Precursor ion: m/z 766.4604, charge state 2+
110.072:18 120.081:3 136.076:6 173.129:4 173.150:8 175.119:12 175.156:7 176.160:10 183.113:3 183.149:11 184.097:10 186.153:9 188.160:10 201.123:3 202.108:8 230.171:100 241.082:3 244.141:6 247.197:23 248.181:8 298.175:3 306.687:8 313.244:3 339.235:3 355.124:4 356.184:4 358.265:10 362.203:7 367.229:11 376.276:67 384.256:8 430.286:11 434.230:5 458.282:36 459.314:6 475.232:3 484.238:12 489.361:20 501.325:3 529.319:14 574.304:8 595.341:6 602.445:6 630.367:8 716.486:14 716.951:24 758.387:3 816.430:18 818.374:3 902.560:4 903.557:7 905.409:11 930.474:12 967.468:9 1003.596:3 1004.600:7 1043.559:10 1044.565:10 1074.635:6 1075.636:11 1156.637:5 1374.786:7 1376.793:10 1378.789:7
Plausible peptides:
1. (+229.16)-K(+100.02)ATADNLIK(+229.16): 90%
Calculated mass: 1530.9023 Da; Precursor error: +2.6 ppm; Backbone bonds with an ion: 7 of 8; Protein: Enoyl-CoA delta isomerase 1, mitochondrial (Eci1, P42125); Organism: Mus musculus
Peaks accounted for: 230.17 = intact tag, 358.27 = y1-H2O, 376.28 = y1, 430.29 = a1, 458.28 = b1, 489.36 = y2, 501.33 = a2, 529.32 = b2, 602.45 = y3, 630.37 = b3, 716.49 = y4, 816.43 = b5, 902.56 = y6, 930.47 = b6, 1003.60 = y7, 1043.56 = b7, 1044.57 = b7 M+1, 1074.64 = y8, 1156.64 = b8

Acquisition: Source species: Mus musculus. Sample conditions: strain: C57BL/6 background; material: tibialis anterior muscle; health: mixed: healthy and Duchenne muscular dystrophy models; multiplexed genotypes: wild type, mdx, mdx52 (3 mice each); fraction: IEF fraction 39. Enzymatic digestion was performed using trypsin. How were the spectra acquired? On Q Exactive, using HCD.